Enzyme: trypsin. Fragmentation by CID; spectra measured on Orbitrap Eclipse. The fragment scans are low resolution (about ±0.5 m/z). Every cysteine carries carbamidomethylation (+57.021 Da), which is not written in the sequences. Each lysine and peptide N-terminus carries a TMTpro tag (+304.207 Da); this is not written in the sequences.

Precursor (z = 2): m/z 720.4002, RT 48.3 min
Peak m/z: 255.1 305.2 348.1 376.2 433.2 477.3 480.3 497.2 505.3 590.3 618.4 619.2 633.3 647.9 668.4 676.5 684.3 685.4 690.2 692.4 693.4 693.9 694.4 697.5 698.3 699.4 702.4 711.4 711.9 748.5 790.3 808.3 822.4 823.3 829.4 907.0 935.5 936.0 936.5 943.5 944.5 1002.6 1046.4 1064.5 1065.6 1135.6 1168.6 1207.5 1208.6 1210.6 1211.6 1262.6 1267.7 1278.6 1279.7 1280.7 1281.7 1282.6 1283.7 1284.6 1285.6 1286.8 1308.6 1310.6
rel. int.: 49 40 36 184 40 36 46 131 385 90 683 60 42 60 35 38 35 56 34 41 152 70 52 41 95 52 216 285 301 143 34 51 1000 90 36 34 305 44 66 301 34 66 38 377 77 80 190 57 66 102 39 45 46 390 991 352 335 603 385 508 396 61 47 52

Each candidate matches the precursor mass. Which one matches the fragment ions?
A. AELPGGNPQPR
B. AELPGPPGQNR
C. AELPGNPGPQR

The answer is AELPGGNPQPR, option A.

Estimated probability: 99%
Peak identities:
m/z 255.1: y2-NH3+
m/z 348.1: a1+
m/z 376.2: b1+
m/z 477.3: a2+
m/z 480.3: y4-NH3+
m/z 497.2: y4+
m/z 505.3: b2+
m/z 590.3: a3+
m/z 618.4: b3+
m/z 619.2: b3+ M+1
m/z 668.4: y6+
m/z 697.5: b4-H2O+
m/z 711.4: precursor-H2O++
m/z 822.4: y8+
m/z 823.3: y8+ M+1
m/z 829.4: b6+
m/z 935.5: y9+
m/z 943.5: b7+
m/z 944.5: b7+ M+1
m/z 1046.4: y10-H2O+
m/z 1064.5: y10+
m/z 1065.6: y10+ M+1
m/z 1168.6: b9+